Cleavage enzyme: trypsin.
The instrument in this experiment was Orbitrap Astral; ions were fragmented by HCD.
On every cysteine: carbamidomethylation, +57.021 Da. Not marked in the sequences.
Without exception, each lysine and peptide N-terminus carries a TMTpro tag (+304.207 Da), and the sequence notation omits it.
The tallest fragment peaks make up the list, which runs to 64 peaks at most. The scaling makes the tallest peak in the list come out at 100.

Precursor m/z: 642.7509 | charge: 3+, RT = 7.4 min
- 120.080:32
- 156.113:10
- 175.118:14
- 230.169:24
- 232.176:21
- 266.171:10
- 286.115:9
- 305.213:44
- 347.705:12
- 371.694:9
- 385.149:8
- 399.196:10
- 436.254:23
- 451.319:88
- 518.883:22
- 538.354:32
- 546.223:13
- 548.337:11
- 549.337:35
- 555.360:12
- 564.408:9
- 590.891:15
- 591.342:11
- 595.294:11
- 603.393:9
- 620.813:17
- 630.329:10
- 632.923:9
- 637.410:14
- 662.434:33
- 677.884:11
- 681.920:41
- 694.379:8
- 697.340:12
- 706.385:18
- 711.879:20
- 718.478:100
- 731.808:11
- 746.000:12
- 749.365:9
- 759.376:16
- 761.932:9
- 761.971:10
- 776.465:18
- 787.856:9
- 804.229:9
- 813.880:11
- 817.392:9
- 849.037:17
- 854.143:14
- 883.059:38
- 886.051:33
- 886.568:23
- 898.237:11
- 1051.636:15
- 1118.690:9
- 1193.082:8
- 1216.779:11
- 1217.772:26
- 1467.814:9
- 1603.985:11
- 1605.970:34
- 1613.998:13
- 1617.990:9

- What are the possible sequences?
  MILNKPGLK
Estimated probability: 99%

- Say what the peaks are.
  305.213 = tag ion; 436.254 = b1; 451.319 = y1; 549.337 = b2; 564.408 = y2; 632.923 = y6(2+); 662.434 = b3; 681.920 = b7(2+); 718.478 = y4; 746.000 = y8(2+); 776.465 = b4

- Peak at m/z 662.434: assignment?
  m/z 662.434, ion b3, the first 3 residues (MIL), charge 1+.

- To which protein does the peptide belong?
  Aldo-keto reductase family 1 member C1 (AKR1C1, Q04828), residues 175 to 183 (shared; other genes: 4).

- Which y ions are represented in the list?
  y1, y2, y4, y6 and y8.